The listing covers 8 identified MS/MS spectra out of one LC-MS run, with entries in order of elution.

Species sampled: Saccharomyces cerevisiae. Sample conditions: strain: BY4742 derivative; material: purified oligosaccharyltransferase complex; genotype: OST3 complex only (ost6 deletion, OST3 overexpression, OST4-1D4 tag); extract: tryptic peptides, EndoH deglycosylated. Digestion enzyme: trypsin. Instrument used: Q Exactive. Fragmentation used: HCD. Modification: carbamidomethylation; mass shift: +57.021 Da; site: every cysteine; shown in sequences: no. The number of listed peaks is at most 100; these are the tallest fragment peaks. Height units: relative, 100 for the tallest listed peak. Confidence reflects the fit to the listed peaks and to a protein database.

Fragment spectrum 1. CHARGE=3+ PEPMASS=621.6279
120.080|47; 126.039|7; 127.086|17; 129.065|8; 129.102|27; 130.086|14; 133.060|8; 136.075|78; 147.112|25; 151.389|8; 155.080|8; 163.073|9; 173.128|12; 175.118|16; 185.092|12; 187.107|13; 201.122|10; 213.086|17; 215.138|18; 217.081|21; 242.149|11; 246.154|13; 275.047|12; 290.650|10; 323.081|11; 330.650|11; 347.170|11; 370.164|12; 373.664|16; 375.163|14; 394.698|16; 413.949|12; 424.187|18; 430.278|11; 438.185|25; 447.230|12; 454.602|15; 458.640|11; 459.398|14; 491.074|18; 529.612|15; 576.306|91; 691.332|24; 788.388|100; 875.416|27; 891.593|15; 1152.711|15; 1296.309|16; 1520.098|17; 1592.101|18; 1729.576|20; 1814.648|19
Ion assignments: 120.080 [Imm-F] | 127.086 [a2] | 136.075 [Imm-Y] | 155.080 [b2] | 173.128 [int(IS-CO)] | 175.118 [y1] | 185.092 [int(SP)] | 201.122 [int(IS)] | 213.086 [int(PD)] | 217.081 [int(SE)] | 347.170 [a4] | 373.664 [b7^2] | 375.163 [b4] | 394.698 [y7^2] | 438.185 [b8^2] | 576.306 [y5] | 691.332 [y6] | 788.388 [y7] | 875.416 [y8]
Peptide: PGGYFHSEISPDSTVNR
Est. probability: 99%
Next best: nothing close
Formula: C81H119N23O28
Cleavages seen: 9 of 16
Protein match: Nucleoporin NUP60 (NUP60, P39705)
Taxon: Saccharomyces cerevisiae

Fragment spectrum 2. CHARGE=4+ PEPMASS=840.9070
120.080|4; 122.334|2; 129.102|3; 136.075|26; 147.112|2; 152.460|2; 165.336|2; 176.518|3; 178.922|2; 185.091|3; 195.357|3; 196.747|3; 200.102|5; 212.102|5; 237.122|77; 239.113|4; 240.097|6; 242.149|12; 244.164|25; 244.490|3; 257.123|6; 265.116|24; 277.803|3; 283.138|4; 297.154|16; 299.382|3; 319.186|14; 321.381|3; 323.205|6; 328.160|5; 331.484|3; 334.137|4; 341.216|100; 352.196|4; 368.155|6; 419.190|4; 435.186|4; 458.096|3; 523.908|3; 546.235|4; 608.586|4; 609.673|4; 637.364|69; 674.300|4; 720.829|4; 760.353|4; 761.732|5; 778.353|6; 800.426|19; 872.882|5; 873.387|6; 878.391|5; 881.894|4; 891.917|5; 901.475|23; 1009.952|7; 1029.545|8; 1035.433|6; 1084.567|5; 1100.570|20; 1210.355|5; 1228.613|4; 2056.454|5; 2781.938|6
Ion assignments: 120.080 [Imm-F] | 129.102 [y1-H2O] | 136.075 [Imm-Y] | 147.112 [y1] | 200.102 [int(QA)] | 237.122 [a2] | 242.149 [int(QL)] | 244.164 [y2] | 257.123 [int(QQ)] | 265.116 [b2] | 297.154 [int(PAQ)] | 319.186 [y6^2] | 323.205 [y3-H2O] | 328.160 [int(QAQ)] | 334.137 [b3-H2O] | 341.216 [y3] | 435.186 [b4-H2O] | 637.364 [y6] | 800.426 [y7] | 872.882 [b14-H2O^2] | 873.387 [b14-H2O^2 13C] | 881.894 [b14^2] | 901.475 [y8] | 1009.952 [b16^2] | 1100.570 [y10]
Peptide: TYSTFEQQQQHQQQQQLQAQTYPAQPPK picked at isotope +1
Est. probability: 90%
Next best: nothing close
Formula: C146H219N43O49
Cleavages seen: 10 of 27
Protein match: Protein SOK2 (SOK2, P53438)
Taxon: Saccharomyces cerevisiae

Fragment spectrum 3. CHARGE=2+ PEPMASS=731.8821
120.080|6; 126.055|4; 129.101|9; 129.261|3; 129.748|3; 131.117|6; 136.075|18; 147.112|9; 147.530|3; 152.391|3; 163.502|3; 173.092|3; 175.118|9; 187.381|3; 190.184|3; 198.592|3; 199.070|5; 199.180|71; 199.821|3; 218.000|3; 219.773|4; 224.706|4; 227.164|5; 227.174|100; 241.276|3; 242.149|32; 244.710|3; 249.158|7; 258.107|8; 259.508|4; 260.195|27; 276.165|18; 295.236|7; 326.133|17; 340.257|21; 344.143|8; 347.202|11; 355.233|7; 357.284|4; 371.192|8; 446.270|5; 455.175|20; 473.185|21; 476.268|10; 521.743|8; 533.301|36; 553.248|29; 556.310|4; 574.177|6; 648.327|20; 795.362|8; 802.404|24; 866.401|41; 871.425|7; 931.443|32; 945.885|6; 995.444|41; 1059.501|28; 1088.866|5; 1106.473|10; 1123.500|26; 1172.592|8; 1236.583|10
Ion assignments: 173.092 [int(AT)] | 175.118 [y1] | 199.180 [a2] | 227.174 [b2] | 242.149 [int(IQ)] | 258.107 [int(QE)] | 276.165 [y2] | 340.257 [b3] | 347.202 [y3] | 355.233 [int(LIQ)] | 371.192 [int(IQE)] | 446.270 [y4] | 533.301 [y5] | 553.248 [y10-H2O^2] | 648.327 [y6] | 795.362 [y7] | 802.404 [y8-CH4SO] | 866.401 [y8] | 931.443 [y9-CH4SO] | 995.444 [y9] | 1059.501 [y10-CH4SO] | 1106.473 [y10-NH3] | 1123.500 [y10] | 1172.592 [y11-CH4SO] | 1236.583 [y11]
Peptide: ILIQEAM(ox)DSVATR
Est. probability: 99%
Next best: nothing close
Formula: C61H107N17O22S
Cleavages seen: 11 of 12
Protein match: Phosphatidylethanolamine N-methyltransferase (CHO2, P05374)
Taxon: Saccharomyces cerevisiae

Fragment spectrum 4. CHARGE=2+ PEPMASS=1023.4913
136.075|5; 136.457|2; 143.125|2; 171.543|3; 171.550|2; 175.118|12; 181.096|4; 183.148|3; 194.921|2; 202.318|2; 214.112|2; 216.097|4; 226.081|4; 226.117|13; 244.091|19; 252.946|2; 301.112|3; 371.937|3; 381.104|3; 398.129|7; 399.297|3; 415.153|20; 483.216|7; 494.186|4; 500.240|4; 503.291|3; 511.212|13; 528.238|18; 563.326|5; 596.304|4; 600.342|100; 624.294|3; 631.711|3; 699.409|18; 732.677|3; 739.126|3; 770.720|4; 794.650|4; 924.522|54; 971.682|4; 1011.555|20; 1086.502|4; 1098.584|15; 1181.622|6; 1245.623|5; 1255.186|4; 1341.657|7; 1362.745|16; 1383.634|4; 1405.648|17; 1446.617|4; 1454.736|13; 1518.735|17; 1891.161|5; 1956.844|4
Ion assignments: 175.118 [y1] | 216.097 [a2] | 226.081 [b2-H2O] | 226.117 [int(PGA)] | 244.091 [b2] | 301.112 [b3] | 398.129 [b4-NH3] | 415.153 [b4] | 500.240 [a5] | 503.291 [y4] | 511.212 [b5-NH3] | 528.238 [b5] | 600.342 [y5] | 624.294 [b6-NH3] | 699.409 [y6] | 924.522 [y9] | 1011.555 [y10] | 1098.584 [y11] | 1181.622 [y12-CH4SO] | 1245.623 [y12] | 1341.657 [y13-CH4SO] | 1405.648 [y13] | 1446.617 [b14] | 1454.736 [y14-CH4SO] | 1518.735 [y14]
Peptide: NEGNILCM(ox)SSPGAVPNTIR
Est. probability: 99%
Next best: nothing close
Formula: C83H140N26O30S2
Cleavages seen: 13 of 18
Protein match: Dolichyl-diphosphooligosaccharide--protein glycosyltransferase subunit WBP1 (WBP1, P33767)
Taxon: Saccharomyces cerevisiae

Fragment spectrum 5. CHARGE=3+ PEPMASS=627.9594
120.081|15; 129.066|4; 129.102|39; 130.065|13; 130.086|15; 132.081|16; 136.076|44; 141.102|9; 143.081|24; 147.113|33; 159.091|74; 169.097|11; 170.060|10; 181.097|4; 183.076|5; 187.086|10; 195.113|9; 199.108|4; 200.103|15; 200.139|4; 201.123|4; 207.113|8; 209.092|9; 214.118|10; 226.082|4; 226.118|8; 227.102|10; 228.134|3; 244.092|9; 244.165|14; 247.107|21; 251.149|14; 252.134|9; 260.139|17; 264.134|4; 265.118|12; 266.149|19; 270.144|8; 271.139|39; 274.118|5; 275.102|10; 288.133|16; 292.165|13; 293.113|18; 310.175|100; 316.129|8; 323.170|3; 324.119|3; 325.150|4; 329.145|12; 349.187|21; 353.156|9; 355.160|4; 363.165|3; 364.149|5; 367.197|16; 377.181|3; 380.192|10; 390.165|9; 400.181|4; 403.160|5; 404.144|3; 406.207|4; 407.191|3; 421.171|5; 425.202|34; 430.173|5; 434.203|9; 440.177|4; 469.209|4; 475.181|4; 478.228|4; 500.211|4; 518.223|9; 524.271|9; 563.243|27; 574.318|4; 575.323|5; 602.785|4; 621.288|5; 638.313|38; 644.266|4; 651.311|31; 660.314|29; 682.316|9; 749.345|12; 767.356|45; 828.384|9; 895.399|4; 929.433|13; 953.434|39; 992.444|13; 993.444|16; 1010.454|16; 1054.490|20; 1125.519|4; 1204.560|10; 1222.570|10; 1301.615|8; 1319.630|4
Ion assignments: 129.102 [y1-H2O] | 130.086 [y1-NH3] | 136.076 [Imm-Y] | 141.102 [int(PA-CO)] | 143.081 [b2] | 147.113 [y1] | 159.091 [Imm-W] | 169.097 [int(PA)] | 195.113 [int(PP)] | 199.108 [int(EP-CO)] | 200.103 [int(AQ)] | 209.092 [int(EP-H2O)] | 214.118 [int(NV)] | 226.082 [int(EN-H2O)] | 227.102 [int(EP)] | 244.092 [int(EN)] | 252.134 [int(PAT-H2O)] | 260.139 [int(TW-CO)] | 265.118 [int(YE-CO)] | 266.149 [int(PPA)] | 270.144 [int(PAT)] | 271.139 [b3] | 275.102 [int(YE-H2O)] | 288.133 [int(TW)] | 292.165 [y2-H2O] | 293.113 [int(YE)] | 310.175 [y2] | 316.129 [int(WE)] | 329.145 [int(NVD)] | 363.165 [int(AQY)] | 367.197 [int(PPAT)] | 390.165 [int(YEP)] | 403.160 [int(QYE-H2O)] | 406.207 [a4] | 407.191 [y3-H2O] | 421.171 [int(QYE)] | 425.202 [y3] | 430.173 [int(WEN)] | 434.203 [b4] | 518.223 [int(QYEP)] | 524.271 [y4] | 563.243 [b5] | 602.785 [y10-H2O^2] | 621.288 [y5-NH3] | 638.313 [y5] | 651.311 [y11-H2O^2] | 660.314 [y11^2] | 682.316 [int(PPATWE)] | 749.345 [y6-H2O] | 767.356 [y6] | 828.384 [b8] | 929.433 [b9] | 953.434 [y7] | 1054.490 [y8] | 1125.519 [y9] | 1204.560 [y10-H2O] | 1222.570 [y10] | 1301.615 [y11-H2O] | 1319.630 [y11]
Peptide: AAQYEPPATWENVDYK
Est. probability: 99%
Next best: nothing close
Formula: C86H120N20O28
Cleavages seen: 14 of 15
Protein match: Dolichyl-diphosphooligosaccharide--protein glycosyltransferase subunit 1 (OST1, P41543)
Taxon: Saccharomyces cerevisiae

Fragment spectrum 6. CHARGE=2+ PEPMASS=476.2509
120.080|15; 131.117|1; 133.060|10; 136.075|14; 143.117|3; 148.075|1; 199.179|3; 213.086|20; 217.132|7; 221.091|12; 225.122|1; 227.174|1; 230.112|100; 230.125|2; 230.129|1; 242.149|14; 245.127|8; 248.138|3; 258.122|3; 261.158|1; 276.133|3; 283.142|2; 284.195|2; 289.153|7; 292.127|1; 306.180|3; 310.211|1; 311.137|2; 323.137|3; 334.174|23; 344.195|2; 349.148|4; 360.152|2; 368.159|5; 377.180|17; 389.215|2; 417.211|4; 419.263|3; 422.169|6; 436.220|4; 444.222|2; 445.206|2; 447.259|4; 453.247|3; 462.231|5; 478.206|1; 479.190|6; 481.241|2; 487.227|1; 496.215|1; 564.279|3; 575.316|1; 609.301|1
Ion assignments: 120.080 [Imm-F] | 133.060 [y1] | 136.075 [Imm-Y] | 199.179 [int(II-CO)] | 213.086 [y2-NH3] | 217.132 [int(FP-CO)] | 221.091 [b2] | 227.174 [int(II)] | 230.112 [y2] | 242.149 [int(IQ)] | 245.127 [int(FP)] | 248.138 [int(QF-CO)] | 276.133 [int(QF)] | 284.195 [int(GII)] | 306.180 [a3] | 334.174 [b3] | 360.152 [y3-NH3] | 377.180 [y3] | 389.215 [int(IQF)] | 419.263 [a4] | 447.259 [b4] | 487.227 [y4-H2O] | 575.316 [b5]
Peptide: YGIIQFPN
Est. probability: 99%
Next best: nothing close
Formula: C46H66N10O12
Cleavages seen: 6 of 7
Protein match: Dolichyl-diphosphooligosaccharide--protein glycosyltransferase subunit 1 (OST1, P41543)
Taxon: Saccharomyces cerevisiae

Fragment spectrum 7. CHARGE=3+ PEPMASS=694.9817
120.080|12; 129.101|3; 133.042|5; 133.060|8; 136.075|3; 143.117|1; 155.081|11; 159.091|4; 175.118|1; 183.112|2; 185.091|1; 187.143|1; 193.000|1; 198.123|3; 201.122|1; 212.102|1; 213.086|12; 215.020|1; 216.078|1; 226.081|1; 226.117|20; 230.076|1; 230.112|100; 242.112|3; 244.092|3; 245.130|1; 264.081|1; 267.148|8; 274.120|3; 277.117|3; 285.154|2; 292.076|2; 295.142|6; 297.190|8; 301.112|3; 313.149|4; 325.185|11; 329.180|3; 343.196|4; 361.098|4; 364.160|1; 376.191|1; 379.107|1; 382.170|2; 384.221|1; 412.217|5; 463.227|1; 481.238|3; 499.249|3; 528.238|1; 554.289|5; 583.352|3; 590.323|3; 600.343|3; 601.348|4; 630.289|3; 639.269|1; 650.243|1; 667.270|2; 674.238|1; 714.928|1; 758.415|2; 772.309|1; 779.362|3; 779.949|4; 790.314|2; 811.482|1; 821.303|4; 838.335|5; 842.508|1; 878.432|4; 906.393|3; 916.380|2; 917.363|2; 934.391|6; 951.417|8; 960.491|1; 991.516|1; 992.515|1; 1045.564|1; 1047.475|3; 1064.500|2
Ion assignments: 120.080 [Imm-F] | 133.042 [Imm-C(cam)] | 133.060 [y1] | 155.081 [int(PG)] | 185.091 [int(SP)] | 212.102 [y2-H2O] | 213.086 [y2-NH3] | 226.081 [int(EN-H2O)] | 226.117 [int(PGA)] | 230.112 [y2] | 242.112 [int(SPG)] | 244.092 [int(EN)] | 264.081 [int(CM-CO)] | 267.148 [a2] | 274.120 [int(LC)] | 277.117 [int(FE)] | 285.154 [int(GNI)] | 292.076 [int(CM)] | 295.142 [b2] | 301.112 [int(NEG)] | 313.149 [int(SPGA)] | 325.185 [int(PGAV)] | 329.180 [y3] | 361.098 [int(CMS-H2O)] | 379.107 [int(CMS)] | 554.289 [y6] | 639.269 [a5] | 650.243 [b5-NH3] | 667.270 [b5] | 821.303 [b7-NH3] | 838.335 [b7] | 934.391 [b8-NH3] | 951.417 [b8] | 1047.475 [b9-NH3] | 1064.500 [b9]
Peptide: FFENEGNILCMSSPGAVPN
Est. probability: 99%
Next best: nothing close
Formula: C90H135N23O30S2
Cleavages seen: 9 of 18
Protein match: Dolichyl-diphosphooligosaccharide--protein glycosyltransferase subunit WBP1 (WBP1, P33767)
Taxon: Saccharomyces cerevisiae

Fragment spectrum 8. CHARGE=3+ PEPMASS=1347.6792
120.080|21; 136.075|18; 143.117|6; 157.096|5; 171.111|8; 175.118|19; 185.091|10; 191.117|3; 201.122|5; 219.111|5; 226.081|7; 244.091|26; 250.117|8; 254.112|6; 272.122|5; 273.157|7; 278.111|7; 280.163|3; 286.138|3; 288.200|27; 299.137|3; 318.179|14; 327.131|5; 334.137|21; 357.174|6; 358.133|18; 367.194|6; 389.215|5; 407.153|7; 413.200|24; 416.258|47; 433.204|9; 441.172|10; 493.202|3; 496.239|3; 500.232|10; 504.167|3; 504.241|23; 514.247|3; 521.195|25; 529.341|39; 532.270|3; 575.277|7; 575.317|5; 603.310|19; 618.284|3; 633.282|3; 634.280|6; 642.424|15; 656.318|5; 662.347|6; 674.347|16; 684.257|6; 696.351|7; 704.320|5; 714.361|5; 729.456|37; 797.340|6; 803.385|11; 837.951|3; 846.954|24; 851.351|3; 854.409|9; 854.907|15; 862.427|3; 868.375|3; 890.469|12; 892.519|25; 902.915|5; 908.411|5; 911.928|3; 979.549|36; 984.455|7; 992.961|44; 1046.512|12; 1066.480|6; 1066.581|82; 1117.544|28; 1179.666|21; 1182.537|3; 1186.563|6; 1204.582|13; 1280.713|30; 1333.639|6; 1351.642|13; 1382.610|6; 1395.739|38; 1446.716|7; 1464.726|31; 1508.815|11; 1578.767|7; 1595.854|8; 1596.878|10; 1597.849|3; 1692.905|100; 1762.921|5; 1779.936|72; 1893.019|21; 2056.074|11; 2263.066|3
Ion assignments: 120.080 [Imm-F] | 136.075 [Imm-Y] | 143.117 [a2] | 157.096 [int(SP-CO)] | 171.111 [b2] | 175.118 [y1] | 185.091 [int(SP)] | 191.117 [int(FA-CO)] | 201.122 [int(IS)] | 219.111 [int(FA)] | 226.081 [int(NE-H2O)] | 244.091 [int(NE)] | 250.117 [int(NY-CO)] | 254.112 [int(SPS-H2O)] | 272.122 [int(SPS)] | 278.111 [int(NY)] | 286.138 [int(ADV)] | 288.200 [y2] | 299.137 [int(YY-CO)] | 318.179 [b3] | 327.131 [int(YY)] | 334.137 [int(FAD)] | 357.174 [int(INE)] | 358.133 [int(NEN)] | 389.215 [b4] | 407.153 [int(ENY)] | 413.200 [int(PSLD)] | 416.258 [y3] | 433.204 [int(VFAD)] | 441.172 [int(NYY)] | 504.241 [b5] | 514.247 [int(PSLDT)] | 521.195 [int(NENY)] | 529.341 [y4] | 575.317 [a6] | 603.310 [b6] | 642.424 [y5] | 674.347 [b7] | 729.456 [y6] | 803.385 [b8] | 837.951 [y15-H2O^2] | 846.954 [y15^2] | 854.409 [b16^2] | 854.907 [b16^2 13C] | 890.469 [y16^2] | 892.519 [y7] | 902.915 [b17-NH3^2] | 979.549 [y8] | 984.455 [b18-NH3^2] | 992.961 [b18^2] | 1046.512 [b10] | 1066.581 [y9] | 1117.544 [b11] | 1179.666 [y10] | 1186.563 [b12-H2O] | 1204.582 [b12] | 1280.713 [y11] | 1333.639 [b13-H2O] | 1351.642 [b13] | 1395.739 [y12] | 1446.716 [b14-H2O] | 1464.726 [b14] | 1508.815 [y13] | 1578.767 [b15] | 1595.854 [y14] | 1692.905 [y15] | 1762.921 [y16-NH3] | 1779.936 [y16] | 1893.019 [y17] | 2056.074 [y18]
Peptide: AVFADVAEKDASFINENYYISPSLDTLSSYSLLQLR picked at isotope +1
Est. probability: 98%
Next best: nothing close
Formula: C183H279N43O60
Cleavages seen: 32 of 35
Protein match: Nucleoporin NUP116/NSP116 (NUP116, Q02630)
Taxon: Saccharomyces cerevisiae